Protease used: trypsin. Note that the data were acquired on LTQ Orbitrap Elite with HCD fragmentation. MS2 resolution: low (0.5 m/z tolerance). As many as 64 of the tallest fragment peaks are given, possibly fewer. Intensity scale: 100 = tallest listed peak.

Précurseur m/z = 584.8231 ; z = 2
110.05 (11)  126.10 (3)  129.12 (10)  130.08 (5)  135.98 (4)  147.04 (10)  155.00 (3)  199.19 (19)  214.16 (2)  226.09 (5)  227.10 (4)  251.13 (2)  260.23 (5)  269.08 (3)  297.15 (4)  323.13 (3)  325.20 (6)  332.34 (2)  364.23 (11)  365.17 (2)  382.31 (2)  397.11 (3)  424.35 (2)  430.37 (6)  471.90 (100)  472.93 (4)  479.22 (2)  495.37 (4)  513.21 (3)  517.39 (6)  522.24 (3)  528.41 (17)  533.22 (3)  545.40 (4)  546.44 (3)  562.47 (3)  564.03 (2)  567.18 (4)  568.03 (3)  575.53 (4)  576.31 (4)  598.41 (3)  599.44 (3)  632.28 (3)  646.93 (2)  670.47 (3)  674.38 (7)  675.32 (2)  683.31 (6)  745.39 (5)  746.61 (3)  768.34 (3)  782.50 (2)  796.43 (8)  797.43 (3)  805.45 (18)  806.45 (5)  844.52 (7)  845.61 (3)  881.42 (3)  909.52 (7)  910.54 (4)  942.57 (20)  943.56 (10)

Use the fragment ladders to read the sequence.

The precursor, m/z 584.8231 with charge state 2+, has neutral mass 1167.632 Da.

y series | from C-terminus | start H2O + H+ (19.018):
y1 147.04: +128.02 = K/Q
y2 260.23: +113.19 = L/I
y4 430.37: +170.14 = possibly A + V, or G + L/I (order not shown)
y5 545.40: +115.03 = D
y6 674.38: +128.98 = E
y7 805.45: +131.07 = M
y8 942.57: +137.12 = H
Beyond the last y ion, up to the whole peptide (MH+): 226.07 = possibly E + P, or L/I + L/I (order not shown)

b-ion series, N-terminus onward, starting at 1.007 (a proton):
b? 364.23: +363.22 = a gap of unknown composition
b? 495.37: +131.14 = M
b? 796.43: +301.06 = possibly D + W (order not shown)
b? 909.52: +113.09 = L/I
The last b ion falls 241.11 short of MH+ minus water, which corresponds to possibly K/Q + L/I (order not shown)

b 796.43 plus y 430.37 differs from the neutral mass plus two protons by 57.15 = G

These singly charged ions give only part of the sequence: <gap 226.07>HMEDGLL(K/Q). Leu and Ile weigh the same, so both are written L.

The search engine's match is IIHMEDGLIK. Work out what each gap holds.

- II: calculated 226.168, observed 226.07
Total: 1167.632 Da calculated, 1167.632 Da from the precursor.

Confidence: confident, 99%
Fragment annotation: 147.04 (y1); 260.23 (y2); 430.37 (y4); 545.40 (y5); 674.38 (y6); 805.45 (y7); 942.57 (y8); 471.90 (y8(2+)); 364.23 (b3); 495.37 (b4); 796.43 (b7); 909.52 (b8); 129.12 (y1-H2O); 199.19 (a2); 528.41 (y9(2+) or y5-NH3); 110.05 (H immonium); 365.17 (b3 13C); 675.32 (y6 13C); 797.43 (b7 13C); 806.45 (y7 13C); 910.54 (b8 13C); 943.56 (y8 13C)